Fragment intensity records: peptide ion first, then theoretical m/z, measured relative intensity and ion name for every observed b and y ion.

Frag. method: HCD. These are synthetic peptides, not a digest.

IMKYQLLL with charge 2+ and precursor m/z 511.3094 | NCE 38
132.102=84(y1)  245.132=32(b2)  245.186=57(y2)  332.678=11(b5^2)  373.227=31(b3)
536.290=42(b4)  664.349=100(b5)  777.433=89(b6)

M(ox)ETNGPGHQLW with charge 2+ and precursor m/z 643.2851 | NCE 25
205.097=100(y1)  277.085=81(b2)  318.181=37(y2)  378.133=27(b3)  420.669=6(b8^2)
446.240=9(y3)  484.698=85(b9^2)  492.176=19(b4)  541.240=96(b10^2)  549.197=19(b5)
583.299=7(y4)  640.320=6(y5)  737.373=44(y6)  794.394=74(y7)  840.331=16(b8)
908.437=46(y8)  968.389=33(b9)  1009.485=87(y9)  1081.473=56(b10)  1138.528=16(y10)

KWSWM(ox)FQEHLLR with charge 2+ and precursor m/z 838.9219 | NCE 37
175.119=67(y1)  288.203=25(y2)  315.182=30(b2)  401.287=23(y3)  402.214=13(b3)
538.346=85(y4)  588.293=5(b4)  667.389=35(y5)  795.447=35(y6)  942.516=100(y7)
1089.551=13(y8)  1275.630=7(y9)  1362.662=18(y10)

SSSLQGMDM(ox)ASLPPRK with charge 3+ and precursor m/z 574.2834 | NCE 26
147.113=6(y1)  175.071=13(b2)  249.163=6(y4^2)  262.103=9(b3)  375.187=7(b4)
400.267=2(y3)  458.258=2(y8^2)  497.319=61(y4)  503.246=7(b5)  515.771=6(y9^2)
581.291=9(y10^2)  609.802=100(y11^2)  610.404=8(y5)  673.831=58(y12^2)  697.436=8(y6)
730.373=30(y13^2)  773.889=40(y14^2)  1030.535=2(y9)

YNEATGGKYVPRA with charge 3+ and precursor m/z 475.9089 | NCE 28
278.114=19(b2)  343.209=25(y3)  367.221=1(y6^2)  395.732=3(y7^2)  407.156=3(b3)
424.243=15(y8^2)  442.277=9(y4)  474.767=39(y9^2)  510.285=36(y10^2)  574.807=86(y11^2)
605.341=21(y5)  631.828=100(y12^2)  733.436=2(y6)  790.457=2(y7)  821.379=2(b8)
847.478=6(y8)  948.526=5(y9)  1019.563=2(y10)

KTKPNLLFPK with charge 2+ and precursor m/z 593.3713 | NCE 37
147.113=44(y1)  230.150=23(b2)  244.166=100(y2)  358.245=8(b3)  391.234=21(y3)
478.800=4(y8^2)  504.318=4(y4)  682.425=6(b6)  731.445=4(y6)  795.509=10(b7)
828.498=38(y7)  942.577=17(b8)  956.593=10(y8)  1057.641=12(y9)

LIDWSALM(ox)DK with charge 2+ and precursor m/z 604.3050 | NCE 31
227.175=30(b2)  262.140=5(y2)  342.202=23(b3)  409.175=15(y3)  433.707=1(y7^2)
522.259=12(y4)  528.282=2(b4)  593.296=15(y5)  680.328=42(y6)  866.408=32(y7)
981.435=100(y8)  1094.519=10(y9)

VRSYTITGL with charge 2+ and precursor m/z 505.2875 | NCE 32
132.102=58(y1)  189.123=100(y2)  256.177=4(b2)  290.171=37(y3)  411.229=13(b7^2)
506.272=9(b4)  607.320=80(b5)  720.404=85(b6)  821.452=63(b7)  878.473=51(b8)

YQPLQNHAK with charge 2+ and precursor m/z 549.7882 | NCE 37
147.113=5(y1)  218.150=8(y2)  292.129=25(b2)  355.209=21(y3)  355.701=2(y6^2)
404.227=17(y7^2)  469.252=18(y4)  597.310=19(y5)  710.394=21(y6)  807.447=100(y7)